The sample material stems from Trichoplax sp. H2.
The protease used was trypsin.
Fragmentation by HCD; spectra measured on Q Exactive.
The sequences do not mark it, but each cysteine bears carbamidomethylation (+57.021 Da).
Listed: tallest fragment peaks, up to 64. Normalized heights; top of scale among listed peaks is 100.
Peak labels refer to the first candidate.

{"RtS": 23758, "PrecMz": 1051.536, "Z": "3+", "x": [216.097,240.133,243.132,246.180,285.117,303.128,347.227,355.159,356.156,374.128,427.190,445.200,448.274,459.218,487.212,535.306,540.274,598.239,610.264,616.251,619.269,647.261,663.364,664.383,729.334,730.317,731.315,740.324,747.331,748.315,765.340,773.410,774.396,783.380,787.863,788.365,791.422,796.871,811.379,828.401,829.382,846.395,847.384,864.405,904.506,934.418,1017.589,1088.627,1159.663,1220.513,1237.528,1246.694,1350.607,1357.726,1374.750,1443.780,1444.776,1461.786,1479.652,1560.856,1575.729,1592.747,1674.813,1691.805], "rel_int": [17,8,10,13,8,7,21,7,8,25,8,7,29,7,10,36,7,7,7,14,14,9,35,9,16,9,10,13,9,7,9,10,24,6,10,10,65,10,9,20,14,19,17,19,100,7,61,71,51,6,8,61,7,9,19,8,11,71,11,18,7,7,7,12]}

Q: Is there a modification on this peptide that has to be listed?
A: No, nothing to report.

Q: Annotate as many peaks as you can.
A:
  216.097 int(SQ)
  240.133 b(2)-17
  243.132 int(IE)
  246.180 y(2)
  285.117 int(SQS-18)
  303.128 int(SQS)
  347.227 y(3)
  355.159 b(3)-17
  374.128 int(SGND)
  445.200 int(QQST)
  448.274 y(4)
  535.306 y(5)
  610.264 b(11)-18^2+
  619.269 b(11)^2+
  647.261 b(5)-17
  663.364 y(6)
  740.324 b(13)^2+
  747.331 b(6)-18
  748.315 b(6)-17
  765.340 b(6)
  773.410 y(7)-18
  774.396 y(7)-17
  787.863 b(14)-18^2+
  788.365 b(14)-17^2+
  791.422 y(7)
  796.871 b(14)^2+
  847.384 b(7)-17
  864.405 b(7)
  904.506 y(8)
  934.418 b(8)-17
  1017.589 y(9)
  1088.627 y(10)
  1159.663 y(11)
  1237.528 b(11)
  1246.694 y(12)
  1350.607 b(12)
  1357.726 y(13)-17
  1374.750 y(13)
  1443.780 y(14)-18
  1444.776 y(14)-18 isotope
  1461.786 y(14)
  1479.652 b(13)
  1560.856 y(15)
  1592.747 b(14)
  1691.805 b(15)

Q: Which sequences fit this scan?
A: QKDEYTVSGNDIELVSQSAALLQQSTTVK (99%)

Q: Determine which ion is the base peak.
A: Assignment for m/z 904.506: y(8), i.e. the last 8 residues (LQQSTTVK), charge 1+.

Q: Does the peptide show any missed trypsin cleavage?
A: Yes: after K2 (1 in all).